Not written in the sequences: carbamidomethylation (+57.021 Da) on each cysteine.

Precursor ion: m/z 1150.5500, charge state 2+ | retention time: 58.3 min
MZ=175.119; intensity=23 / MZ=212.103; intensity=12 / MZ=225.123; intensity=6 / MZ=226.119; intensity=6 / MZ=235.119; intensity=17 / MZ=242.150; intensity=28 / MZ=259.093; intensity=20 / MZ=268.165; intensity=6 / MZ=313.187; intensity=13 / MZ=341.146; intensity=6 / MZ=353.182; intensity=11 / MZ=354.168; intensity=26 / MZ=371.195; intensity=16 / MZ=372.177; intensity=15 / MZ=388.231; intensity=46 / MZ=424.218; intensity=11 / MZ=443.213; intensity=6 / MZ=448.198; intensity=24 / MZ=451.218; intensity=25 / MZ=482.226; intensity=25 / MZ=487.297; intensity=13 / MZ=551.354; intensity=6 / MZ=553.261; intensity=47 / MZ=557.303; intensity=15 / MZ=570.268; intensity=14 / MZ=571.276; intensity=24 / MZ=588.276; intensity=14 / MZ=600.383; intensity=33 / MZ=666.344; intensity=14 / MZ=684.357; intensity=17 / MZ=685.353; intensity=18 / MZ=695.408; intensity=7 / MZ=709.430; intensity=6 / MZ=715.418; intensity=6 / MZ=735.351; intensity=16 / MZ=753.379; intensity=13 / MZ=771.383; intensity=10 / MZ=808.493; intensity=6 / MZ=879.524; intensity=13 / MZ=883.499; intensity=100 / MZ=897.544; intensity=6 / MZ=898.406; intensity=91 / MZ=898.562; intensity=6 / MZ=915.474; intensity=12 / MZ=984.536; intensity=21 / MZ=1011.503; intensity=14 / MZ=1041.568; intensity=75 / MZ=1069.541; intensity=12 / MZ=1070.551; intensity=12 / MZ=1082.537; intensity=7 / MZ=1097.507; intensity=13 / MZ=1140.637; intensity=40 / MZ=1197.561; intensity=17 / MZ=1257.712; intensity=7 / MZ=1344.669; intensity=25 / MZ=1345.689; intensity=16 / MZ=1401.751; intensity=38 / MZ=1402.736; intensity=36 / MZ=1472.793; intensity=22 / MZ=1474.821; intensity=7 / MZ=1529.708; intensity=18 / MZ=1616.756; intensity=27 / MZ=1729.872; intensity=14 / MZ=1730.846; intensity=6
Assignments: 354.168 is y3 | 451.218 is y4 | 588.276 is y5 | 735.351 is y6 | 898.406 is y7 | 1011.503 is y8 | 1082.537 is y9 | 1197.561 is y10 | 1529.708 is y13 | 1616.756 is y14 | 259.093 is b2 | 372.177 is b3 | 571.276 is b5 | 684.357 is b6 | 771.383 is b7 | 570.268 is y5-H2O | 482.226 is b4-H2O | 553.261 is b5-H2O | 666.344 is b6-H2O | 753.379 is b7-H2O | 313.187 is int LQA | 353.182 is int ELQ-H2O | 371.195 is int ELQ | 448.198 is int YFH
Suggested sequence: EELQALSGQFDAIYFHPSTF
How sure: 0.99
Alternatives: n/a
Mods: none; Calculated mass: 2299.0797 Da; Error: +2.5 ppm; From protein: Polyamine deacetylase HDAC10 (HDAC10, Q969S8); Residues: 81-100

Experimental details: The material is from Homo sapiens. The peptide ions were fragmented by HCD.